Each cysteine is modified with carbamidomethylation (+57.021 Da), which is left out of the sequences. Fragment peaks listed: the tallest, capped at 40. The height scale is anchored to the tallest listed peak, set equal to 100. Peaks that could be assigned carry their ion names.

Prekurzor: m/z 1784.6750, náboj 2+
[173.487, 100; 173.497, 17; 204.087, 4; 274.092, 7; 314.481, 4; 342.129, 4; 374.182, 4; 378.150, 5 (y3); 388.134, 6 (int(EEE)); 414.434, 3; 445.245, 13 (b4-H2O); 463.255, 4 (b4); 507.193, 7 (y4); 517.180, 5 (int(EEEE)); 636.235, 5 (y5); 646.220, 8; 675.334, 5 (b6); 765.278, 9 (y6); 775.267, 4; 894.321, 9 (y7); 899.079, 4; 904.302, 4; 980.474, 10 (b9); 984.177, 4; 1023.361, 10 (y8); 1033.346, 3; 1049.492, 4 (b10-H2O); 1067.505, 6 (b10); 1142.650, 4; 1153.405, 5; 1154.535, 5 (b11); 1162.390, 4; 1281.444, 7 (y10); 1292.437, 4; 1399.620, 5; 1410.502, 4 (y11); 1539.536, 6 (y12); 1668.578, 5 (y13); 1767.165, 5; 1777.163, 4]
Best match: VYSLPDGTFSSDEDEEEEEEEEEEEEEEET - 99%
PTMs: none
Formula: C145H206N30O75
Error: +3.6 ppm
Share of listed intensity explained: 38%
From protein: Eukaryotic translation initiation factor 3 subunit D (EIF3D, O15371)
Protein positions: 519-548
Observed mass: 3567.335 Da

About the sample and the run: Sample species: Homo sapiens. Recorded for this sample: strain: SH-SY5Y; material: conditioned culture medium (secretome); genotype: wild type; medium: serum-free RPMI. Digestion enzyme: trypsin. MS instrument: Orbitrap Fusion | fragmentation: HCD.